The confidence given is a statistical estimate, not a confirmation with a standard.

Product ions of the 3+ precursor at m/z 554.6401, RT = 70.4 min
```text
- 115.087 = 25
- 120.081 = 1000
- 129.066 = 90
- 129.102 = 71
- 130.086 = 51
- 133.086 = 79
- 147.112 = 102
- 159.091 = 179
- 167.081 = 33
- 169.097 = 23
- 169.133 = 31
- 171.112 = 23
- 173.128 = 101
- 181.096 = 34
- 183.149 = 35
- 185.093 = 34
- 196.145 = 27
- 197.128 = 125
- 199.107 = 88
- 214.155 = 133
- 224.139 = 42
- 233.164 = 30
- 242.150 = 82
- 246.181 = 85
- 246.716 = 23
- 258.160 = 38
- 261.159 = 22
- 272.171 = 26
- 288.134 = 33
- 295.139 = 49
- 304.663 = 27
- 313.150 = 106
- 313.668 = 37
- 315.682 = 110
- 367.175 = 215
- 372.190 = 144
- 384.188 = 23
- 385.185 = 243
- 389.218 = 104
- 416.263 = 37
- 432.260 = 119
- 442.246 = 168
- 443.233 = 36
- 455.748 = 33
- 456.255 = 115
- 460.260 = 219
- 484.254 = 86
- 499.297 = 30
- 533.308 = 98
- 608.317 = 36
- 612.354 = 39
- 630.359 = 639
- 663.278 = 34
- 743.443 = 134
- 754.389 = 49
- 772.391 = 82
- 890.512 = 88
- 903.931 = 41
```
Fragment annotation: y1 147.11, y2 246.18, y3 432.26, y4 533.31, y5 630.36, y5^2+ 315.68, y6 743.44, y7 890.51, b2 242.15, b3 389.22, b4 460.26, b7 772.39, y1-H2O 129.10, y1-NH3 130.09, y5-H2O 612.35, b2-H2O 224.14, b3-NH3 372.19, b4-H2O 442.25, b7-H2O 754.39, a2 214.16, internal PS-H2O 167.08, internal AP 169.10, internal PT-CO 171.11, internal PT-H2O 181.10, internal PS 185.09, internal PT 199.11, internal IF-CO 233.16, internal IF 261.16, internal TW 288.13, internal PSQ-H2O 295.14, internal PSQ 313.15, internal PTW-H2O 367.18, internal APSQ 384.19, internal PTW 385.19, internal PTWV 484.25, imm. F 120.08, imm. W 159.09
Assignment: QIFAPSQFLPTWVK (0.50); QLFAPSQFLPTWVK (0.50)
Observed mass: 1660.898 Da

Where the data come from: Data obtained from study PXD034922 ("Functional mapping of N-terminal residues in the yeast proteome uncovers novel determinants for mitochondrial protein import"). In terms of species, the sample is from Saccharomyces cerevisiae. Digestion was done with trypsin. Measured on Q Exactive (HCD).